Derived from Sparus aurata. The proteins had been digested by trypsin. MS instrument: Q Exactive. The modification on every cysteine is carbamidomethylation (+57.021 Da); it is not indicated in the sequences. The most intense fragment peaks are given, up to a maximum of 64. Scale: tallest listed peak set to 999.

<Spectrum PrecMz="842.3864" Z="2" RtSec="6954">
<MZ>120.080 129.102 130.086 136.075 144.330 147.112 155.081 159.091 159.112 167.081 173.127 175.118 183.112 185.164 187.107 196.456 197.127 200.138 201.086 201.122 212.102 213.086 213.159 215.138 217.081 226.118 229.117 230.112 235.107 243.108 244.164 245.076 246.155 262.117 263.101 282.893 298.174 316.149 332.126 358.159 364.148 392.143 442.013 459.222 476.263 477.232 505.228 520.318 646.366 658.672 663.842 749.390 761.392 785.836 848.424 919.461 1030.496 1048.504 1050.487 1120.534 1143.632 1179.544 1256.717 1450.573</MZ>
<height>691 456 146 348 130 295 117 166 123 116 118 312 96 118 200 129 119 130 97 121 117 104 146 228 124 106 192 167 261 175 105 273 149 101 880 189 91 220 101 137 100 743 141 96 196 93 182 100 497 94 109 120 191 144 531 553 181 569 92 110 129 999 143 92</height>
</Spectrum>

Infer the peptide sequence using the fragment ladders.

The precursor is at m/z 842.3864, its charge is 2+, and its neutral mass is 1682.758 Da.

y series, read from the C-terminus, beginning at water plus a proton (19.018):
y1 175.118: +156.100 = R
y2 246.155: +71.037 = A
y4 476.263: +230.108 = tentatively E + T, or M + V, order unknown
y6 646.366: +170.103 = tentatively A + V, or G + L/I, order unknown
y7 761.392: +115.026 = D
y8 848.424: +87.032 = S
y9 919.461: +71.037 = A
y10 1048.504: +129.043 = E
y11 1179.544: +131.040 = M
Last y ion to whole peptide (MH+): 504.22 = a stretch that the mass alone does not identify

b series read N-terminus first; origin at a proton (1.007):
b2 263.101: +262.094 = tentatively D + F, or M + M, order unknown
b3 392.143: +129.042 = E
b4 505.228: +113.085 = L/I

Putting the steps together: [gap 262.094]ELMEASD[gap 170.103][gap 230.108]AR. This is not a full sequence. Mass does not tell L from I, so L stands for either.

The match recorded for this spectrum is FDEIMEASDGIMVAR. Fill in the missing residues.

262.094 = FD (calculated 262.095)
170.103 = GI (calculated 170.106)
230.108 = MV (calculated 230.109)
Calculated mass 1682.764 Da; observed 1682.758 Da.

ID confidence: 99%
Fragment ions: 175.118 is y1, 246.155 is y2, 476.263 is y4, 646.366 is y6, 761.392 is y7, 848.424 is y8, 919.461 is y9, 1048.504 is y10, 1179.544 is y11, 263.101 is b2, 392.143 is b3, 505.228 is b4, 1030.496 is y10-H2O, 235.107 is a2, 364.148 is a3, 477.232 is a4, 201.086 is EA internal, 217.081 is DE-CO internal, 245.076 is DE internal, 332.126 is MEA internal, 358.159 is DEI internal, 120.080 is imm F